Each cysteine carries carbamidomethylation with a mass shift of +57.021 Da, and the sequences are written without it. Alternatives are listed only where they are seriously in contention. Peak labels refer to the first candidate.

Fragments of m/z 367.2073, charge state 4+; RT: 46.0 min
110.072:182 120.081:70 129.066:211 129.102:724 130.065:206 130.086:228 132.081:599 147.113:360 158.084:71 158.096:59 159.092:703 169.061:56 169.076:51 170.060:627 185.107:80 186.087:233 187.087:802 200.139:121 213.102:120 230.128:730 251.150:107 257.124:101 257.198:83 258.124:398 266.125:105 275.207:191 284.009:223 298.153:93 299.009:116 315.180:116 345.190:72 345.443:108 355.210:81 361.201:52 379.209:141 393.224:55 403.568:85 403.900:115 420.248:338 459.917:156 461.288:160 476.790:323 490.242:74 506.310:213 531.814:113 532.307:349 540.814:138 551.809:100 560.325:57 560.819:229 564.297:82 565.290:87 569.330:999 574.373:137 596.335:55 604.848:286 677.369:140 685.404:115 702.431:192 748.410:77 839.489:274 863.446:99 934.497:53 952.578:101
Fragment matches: 110.072 imm. H, 129.066 internal AG, 129.102 y1-18, 130.086 y1-17, 147.113 y1, 159.092 imm. W, 186.087 internal GQ, 230.128 a2, 251.150 internal LH, 257.124 internal AGQ, 257.198 y2-18, 258.124 b2, 266.125 internal HQ, 275.207 y2, 315.180 internal WK, 379.209 internal QLH, 403.568 y10^3+, 403.900 y10^3+ isotope, 420.248 y6^2+, 461.288 y3, 476.790 y7^2+, 532.307 y8-17^2+, 540.814 y8^2+, 560.819 y9-17^2+, 565.290 internal HQLW, 569.330 y9^2+, 574.373 y4, 596.335 y10-17^2+, 604.848 y10^2+, 685.404 y5-17, 702.431 y5, 839.489 y6, 952.578 y7
Possible peptides:
#1 AWAGQLHQLWKK	0.99
Modified residues: none
Precursor error: +0.7 ppm
Explained intensity: 64%
Protein match: Trehalase (TREH, O43280)
Location: 126-137
Precursor neutral mass: 1464.800 Da
Order taken from the database: A1-W2

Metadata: Taxon: Homo sapiens. Digestion: trypsin. The fragments were produced by HCD.